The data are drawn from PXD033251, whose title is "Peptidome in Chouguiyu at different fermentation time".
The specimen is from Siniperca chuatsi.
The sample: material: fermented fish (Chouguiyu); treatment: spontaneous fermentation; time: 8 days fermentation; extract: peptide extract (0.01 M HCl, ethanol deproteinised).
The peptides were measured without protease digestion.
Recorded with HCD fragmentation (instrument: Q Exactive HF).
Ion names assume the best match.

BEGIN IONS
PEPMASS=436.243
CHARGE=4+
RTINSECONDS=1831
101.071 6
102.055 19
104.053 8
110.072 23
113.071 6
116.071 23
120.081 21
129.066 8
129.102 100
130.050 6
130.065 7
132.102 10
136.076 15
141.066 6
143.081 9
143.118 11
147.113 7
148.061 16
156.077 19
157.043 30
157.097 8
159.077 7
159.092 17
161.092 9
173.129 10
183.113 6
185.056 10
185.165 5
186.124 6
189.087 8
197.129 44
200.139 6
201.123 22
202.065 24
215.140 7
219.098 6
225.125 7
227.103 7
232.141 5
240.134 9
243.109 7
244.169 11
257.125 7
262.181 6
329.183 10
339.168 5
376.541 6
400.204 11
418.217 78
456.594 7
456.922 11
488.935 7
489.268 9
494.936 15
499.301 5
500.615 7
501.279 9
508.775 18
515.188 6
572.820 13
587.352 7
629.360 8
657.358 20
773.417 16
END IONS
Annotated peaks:
148.061 → y1 +E
219.098 → y2 +A
508.775 → y9^2
572.820 → y10^2 +K
629.360 → y11^2 +I
500.615 → y13^3 +NQ
130.050 → y1-H2O
225.125 → b2-H2O
339.168 → b3-H2O
102.055 → a1
215.140 → a2
329.183 → a3
101.071 → Q immonium
Suggested sequence: ELNQIKGEVDRKLAE, 90%
Formula: C74H128N22O26; Theoretical neutral mass: 1740.9370 Da; Measured neutral mass: 1740.943 Da; Order not shown by the fragments: E1-L2, N3-Q4, G7-L13